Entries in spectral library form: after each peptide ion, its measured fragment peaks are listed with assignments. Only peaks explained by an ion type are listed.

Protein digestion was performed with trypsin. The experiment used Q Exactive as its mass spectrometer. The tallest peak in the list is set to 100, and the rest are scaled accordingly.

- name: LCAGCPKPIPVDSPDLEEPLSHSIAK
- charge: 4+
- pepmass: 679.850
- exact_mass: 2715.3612
m/e, int %, Ion
129.102, 19, y1-H2O
130.086, 3, y1-NH3
147.113, 4, y1
157.097, 2, int(SP-CO)
169.134, 11, int(PV-CO)
183.150, 9, int(PI-CO)
185.093, 4, int(SP)
189.106, 21, a2
197.129, 7, int(PV)
201.123, 4, y2-NH3
211.144, 4, int(PI)
213.087, 14, int(PD)
217.101, 21, b2
218.151, 5, y2
225.099, 4, int(SH)
226.155, 17, int(PK)
232.075, 3, int(CAG)
243.135, 2, int(LE)
288.139, 2, b3
298.176, 2, int(PLS)
300.119, 4, int(DSP)
312.158, 9, int(PVD)
326.173, 5, int(PDL)
335.084, 3, int(CAGC)
399.188, 5, int(PVDS)
418.269, 4, y4
436.293, 6, int(PKPI)
448.170, 3, b5
455.213, 3, int(PDLE)
555.328, 5, y5
584.254, 3, int(PDLEE)
611.268, 4, int(PVDSPD)
642.359, 8, y6
755.436, 2, y7
770.371, 7, b8
810.417, 3, y23³⁺
834.099, 24, y24³⁺
852.495, 37, y8
855.457, 4, a9
868.436, 19, b17²⁺
883.455, 20, b9
952.510, 2, a10
963.537, 7, y9-H2O
980.506, 5, b10
981.540, 5, y9
1092.569, 4, y10-H2O
1110.581, 8, y10
1223.666, 3, y11
1435.746, 36, y13
1522.778, 15, y14
1637.802, 30, y15
1736.860, 10, y16
1815.911, 6, y17-H2O
1833.923, 88, y17
2044.056, 13, y19
2269.216, 14, y21
2411.238, 8, y23-H2O
2429.237, 20, y23
2482.272, 13, y24-H2O
2500.254, 100, y24
Posterior probability: 99%